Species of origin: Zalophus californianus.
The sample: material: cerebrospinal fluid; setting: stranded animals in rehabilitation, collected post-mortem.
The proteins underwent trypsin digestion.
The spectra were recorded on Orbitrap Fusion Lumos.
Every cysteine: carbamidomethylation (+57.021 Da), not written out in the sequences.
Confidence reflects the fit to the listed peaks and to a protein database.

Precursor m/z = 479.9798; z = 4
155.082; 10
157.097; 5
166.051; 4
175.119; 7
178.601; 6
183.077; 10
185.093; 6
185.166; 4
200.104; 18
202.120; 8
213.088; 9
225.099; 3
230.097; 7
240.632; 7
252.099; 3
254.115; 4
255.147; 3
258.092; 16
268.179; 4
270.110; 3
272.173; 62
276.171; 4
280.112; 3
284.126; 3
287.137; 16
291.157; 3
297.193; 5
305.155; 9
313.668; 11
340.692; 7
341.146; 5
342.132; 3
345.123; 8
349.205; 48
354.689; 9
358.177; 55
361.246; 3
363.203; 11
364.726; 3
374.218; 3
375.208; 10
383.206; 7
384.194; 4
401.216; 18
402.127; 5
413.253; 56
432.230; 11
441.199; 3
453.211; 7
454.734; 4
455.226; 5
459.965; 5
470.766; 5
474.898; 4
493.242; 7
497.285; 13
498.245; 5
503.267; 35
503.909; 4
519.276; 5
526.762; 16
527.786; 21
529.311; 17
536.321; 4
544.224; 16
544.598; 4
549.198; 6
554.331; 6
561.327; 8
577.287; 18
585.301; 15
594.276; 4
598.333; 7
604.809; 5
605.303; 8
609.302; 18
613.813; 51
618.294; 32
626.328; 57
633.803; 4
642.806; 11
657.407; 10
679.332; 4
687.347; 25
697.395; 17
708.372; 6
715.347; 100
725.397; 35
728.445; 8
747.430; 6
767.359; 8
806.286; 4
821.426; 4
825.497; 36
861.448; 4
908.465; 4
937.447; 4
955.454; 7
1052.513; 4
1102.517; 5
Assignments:
175.12	y1 +R
272.17	y2 +P
401.22	y3 +E
529.31	y4 +K
657.41	y5 +K
728.45	y6 +A
364.73	y6^2
825.50	y7 +P
413.25	y7^2
470.77	y8^2 +D
527.79	y9^2 +N
585.30	y10^2 +D
613.81	y11^2 +G
687.35	y12^2 +F
767.36	y13^2 +C
200.10	b2 +AQ
287.14	b3 +S
384.19	b4 +P
544.22	b5 +C
255.15	y2-NH3
383.21	y3-H2O
519.28	y9-NH3^2
604.81	y11-H2O^2
605.30	y11-NH3^2
183.08	b2-NH3
270.11	b3-NH3
284.13	int(DPA)
297.19	int(PAK)
345.12	int(SPC)
402.13	int(GDND)
554.33	int(PAKKE)
Best match: AQSPCFGDNDPAKKEPR (confident)
Elemental formula: C80H125N25O28S
Calculated mass: 1915.8847 Da
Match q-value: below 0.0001
Source protein: Secernin-1 (SCRN1, A0A6J2BKY7)
Organism: Zalophus californianus
Probable co-eluting peptide: KRPDEVPDAGPMK (3+, m/z 480.58): y3 375.21, y4 432.23, b4 497.29, y5 503.27, y6 618.29, b5 626.33, y7 715.35, b6 725.40